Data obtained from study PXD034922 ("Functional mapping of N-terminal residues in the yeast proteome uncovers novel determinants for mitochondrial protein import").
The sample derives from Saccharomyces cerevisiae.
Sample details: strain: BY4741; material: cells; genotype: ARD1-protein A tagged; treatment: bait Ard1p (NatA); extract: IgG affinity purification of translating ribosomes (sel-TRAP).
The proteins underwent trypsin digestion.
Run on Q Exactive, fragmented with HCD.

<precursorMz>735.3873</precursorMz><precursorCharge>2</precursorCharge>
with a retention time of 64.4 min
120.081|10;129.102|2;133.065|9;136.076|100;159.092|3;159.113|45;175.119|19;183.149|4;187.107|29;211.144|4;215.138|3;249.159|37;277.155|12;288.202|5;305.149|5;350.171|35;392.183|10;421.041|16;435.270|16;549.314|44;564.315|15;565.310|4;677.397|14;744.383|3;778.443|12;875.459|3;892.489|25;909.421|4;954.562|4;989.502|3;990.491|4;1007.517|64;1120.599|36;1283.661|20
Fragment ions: 136.076 imm(Y); 1007.517 y8; 159.113 a2; 249.159 YL-CO internal; 1120.599 y9; 350.171 b3; 187.107 b2; 892.489 y7; 1283.661 y10; 175.119 y1; 435.270 y3; 564.315 y4; 677.397 y5; 277.155 YL internal; 778.443 y6; 120.081 imm(F); 392.183 YLD internal; 288.202 y2; 990.491 y8-NH3; 989.502 y8-H2O; 875.459 y7-NH3; 215.138 TI internal
Candidates:
* SVYLDNTIEFLR: almost certain
Elemental formula: C67H104N16O21 | Monoisotopic mass: 1468.7562 Da | Precursor mass error: +2.6 ppm | Explained intensity: 83% | Backbone bonds with an ion: 10 of 11 | Protein match: Tyrosine-protein phosphatase CDC14 (CDC14, Q00684) | Observed mass: 1468.760 Da